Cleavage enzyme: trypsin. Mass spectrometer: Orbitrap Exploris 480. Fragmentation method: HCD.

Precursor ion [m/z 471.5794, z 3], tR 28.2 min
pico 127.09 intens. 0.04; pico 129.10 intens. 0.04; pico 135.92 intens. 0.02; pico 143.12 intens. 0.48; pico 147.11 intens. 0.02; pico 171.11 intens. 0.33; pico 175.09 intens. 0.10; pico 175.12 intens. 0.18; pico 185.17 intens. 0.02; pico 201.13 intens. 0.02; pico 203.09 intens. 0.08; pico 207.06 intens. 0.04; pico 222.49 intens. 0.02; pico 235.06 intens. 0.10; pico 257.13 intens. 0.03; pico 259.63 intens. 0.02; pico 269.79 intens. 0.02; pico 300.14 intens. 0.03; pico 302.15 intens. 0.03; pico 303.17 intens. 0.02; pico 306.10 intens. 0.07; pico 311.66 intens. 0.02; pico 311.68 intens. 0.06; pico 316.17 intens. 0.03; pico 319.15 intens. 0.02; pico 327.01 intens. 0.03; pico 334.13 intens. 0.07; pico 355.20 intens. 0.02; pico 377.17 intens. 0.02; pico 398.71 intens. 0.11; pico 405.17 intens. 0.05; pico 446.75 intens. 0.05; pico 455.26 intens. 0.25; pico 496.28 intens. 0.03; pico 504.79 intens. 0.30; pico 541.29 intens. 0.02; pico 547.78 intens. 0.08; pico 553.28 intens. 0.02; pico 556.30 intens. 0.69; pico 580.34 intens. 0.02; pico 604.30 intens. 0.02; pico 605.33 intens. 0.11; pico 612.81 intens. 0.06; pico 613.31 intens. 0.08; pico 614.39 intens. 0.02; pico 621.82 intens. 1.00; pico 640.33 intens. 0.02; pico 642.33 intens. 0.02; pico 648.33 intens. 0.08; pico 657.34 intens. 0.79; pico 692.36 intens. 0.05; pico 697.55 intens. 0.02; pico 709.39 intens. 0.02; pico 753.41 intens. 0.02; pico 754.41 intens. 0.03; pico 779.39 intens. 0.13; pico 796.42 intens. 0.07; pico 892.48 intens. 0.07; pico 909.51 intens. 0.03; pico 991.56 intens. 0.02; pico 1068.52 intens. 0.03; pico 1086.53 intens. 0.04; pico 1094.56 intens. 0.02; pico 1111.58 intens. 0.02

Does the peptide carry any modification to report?
No, none to report.

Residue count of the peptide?
A total of 13 residues.

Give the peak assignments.
* 175.12 = y(1) +R
* 311.68 = y(5)++
* 709.39 = y(6) +S
* 355.20 = y(6)++
* 796.42 = y(7) +S
* 398.71 = y(7)++
* 909.51 = y(8) +L
* 455.26 = y(8)++
* 504.79 = y(9)++ +V
* 1111.58 = y(10) +C
* 556.30 = y(10)++
* 621.82 = y(11)++ +M
* 657.34 = y(12)++ +A
* 171.11 = b(2) +VA
* 302.15 = b(3) +M
* 405.17 = b(4) +C
* 605.33 = y(5)-NH3
* 303.17 = y(5)-NH3++
* 692.36 = y(6)-NH3
* 779.39 = y(7)-NH3
* 892.48 = y(8)-NH3
* 446.75 = y(8)-NH3++
* 991.56 = y(9)-NH3
* 496.28 = y(9)-NH3++
* 1094.56 = y(10)-NH3
* 547.78 = y(10)-NH3++
* 612.81 = y(11)-H2O++
* 613.31 = y(11)-NH3++
* 648.33 = y(12)-H2O++
* 143.12 = a(2)
* 377.17 = a(4)
* 175.09 = internal-AM-CO
* 201.13 = internal-LS
* 203.09 = internal-AM
* 207.06 = internal-MC-CO
* 235.06 = internal-MC
* 306.10 = internal-AMC
* 316.17 = internal-CVL
* 334.13 = internal-MCV

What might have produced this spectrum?
VAMCVLSSPHGRR
Chance of being right: 99%

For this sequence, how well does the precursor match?
Calc. m/z 471.5798, error -0.9 ppm.